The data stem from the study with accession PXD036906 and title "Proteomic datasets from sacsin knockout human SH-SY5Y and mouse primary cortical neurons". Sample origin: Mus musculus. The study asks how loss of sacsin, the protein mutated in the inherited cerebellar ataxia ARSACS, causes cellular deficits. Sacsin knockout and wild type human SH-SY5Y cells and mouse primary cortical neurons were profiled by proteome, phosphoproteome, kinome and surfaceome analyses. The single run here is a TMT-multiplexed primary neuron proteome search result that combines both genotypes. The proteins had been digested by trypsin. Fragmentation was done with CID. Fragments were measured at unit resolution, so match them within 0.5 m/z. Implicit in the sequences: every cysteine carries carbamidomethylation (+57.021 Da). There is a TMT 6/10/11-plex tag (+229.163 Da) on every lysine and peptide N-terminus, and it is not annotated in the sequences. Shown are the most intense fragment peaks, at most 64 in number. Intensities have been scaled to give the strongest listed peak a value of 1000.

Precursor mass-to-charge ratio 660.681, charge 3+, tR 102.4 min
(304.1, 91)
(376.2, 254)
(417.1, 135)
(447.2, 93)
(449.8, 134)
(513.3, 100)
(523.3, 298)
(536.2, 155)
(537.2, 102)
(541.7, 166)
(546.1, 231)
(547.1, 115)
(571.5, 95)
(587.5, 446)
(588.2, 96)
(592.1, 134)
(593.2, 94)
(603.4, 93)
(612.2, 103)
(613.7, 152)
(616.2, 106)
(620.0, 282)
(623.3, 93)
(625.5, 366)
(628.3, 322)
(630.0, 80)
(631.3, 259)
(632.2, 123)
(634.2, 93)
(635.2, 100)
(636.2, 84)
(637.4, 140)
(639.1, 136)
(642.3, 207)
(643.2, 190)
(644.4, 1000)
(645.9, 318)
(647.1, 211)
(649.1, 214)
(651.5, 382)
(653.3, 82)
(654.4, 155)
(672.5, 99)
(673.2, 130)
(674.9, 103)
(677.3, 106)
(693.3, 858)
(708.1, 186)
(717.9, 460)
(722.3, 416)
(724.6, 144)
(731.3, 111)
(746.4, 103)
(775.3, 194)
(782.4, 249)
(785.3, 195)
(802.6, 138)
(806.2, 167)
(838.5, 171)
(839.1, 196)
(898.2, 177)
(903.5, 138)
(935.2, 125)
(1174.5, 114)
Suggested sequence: QPTNDLFEIFEIER
Chance of being right: 99%
PTMs: only the fixed ones | Intensity explained: 41% | Bond coverage: 9 of 13 | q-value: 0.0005 | Observed mass: 1979.021 Da | Order not fixed by the main ion series: Q1-D5
Ions assigned:
(304.1, 91) = y2
(376.2, 254) = ?
(417.1, 135) = y3
(447.2, 93) = ?
(449.8, 134) = ?
(513.3, 100) = ?
(523.3, 298) = b7^2
(536.2, 155) = ?
(537.2, 102) = ?
(541.7, 166) = y8^2
(546.1, 231) = y4
(547.1, 115) = ?
(571.5, 95) = ?
(587.5, 446) = b8^2
(588.2, 96) = ?
(592.1, 134) = ?
(593.2, 94) = ?
(603.4, 93) = ?
(612.2, 103) = ?
(613.7, 152) = ?
(616.2, 106) = ?
(620.0, 282) = ?
(623.3, 93) = ?
(625.5, 366) = ?
(628.3, 322) = ?
(630.0, 80) = ?
(631.3, 259) = ?
(632.2, 123) = ?
(634.2, 93) = ?
(635.2, 100) = ?
(636.2, 84) = ?
(637.4, 140) = ?
(639.1, 136) = ?
(642.3, 207) = ?
(643.2, 190) = ?
(644.4, 1000) = b9^2
(645.9, 318) = ?
(647.1, 211) = ?
(649.1, 214) = ?
(651.5, 382) = ?
(653.3, 82) = b4-NH3
(654.4, 155) = ?
(672.5, 99) = ?
(673.2, 130) = ?
(674.9, 103) = ?
(677.3, 106) = ?
(693.3, 858) = y5
(708.1, 186) = ?
(717.9, 460) = b10^2
(722.3, 416) = ?
(724.6, 144) = ?
(731.3, 111) = ?
(746.4, 103) = ?
(775.3, 194) = ?
(782.4, 249) = b11^2
(785.3, 195) = b5
(802.6, 138) = ?
(806.2, 167) = y6
(838.5, 171) = ?
(839.1, 196) = b12^2
(898.2, 177) = b6
(903.5, 138) = b13^2
(935.2, 125) = y7
(1174.5, 114) = b8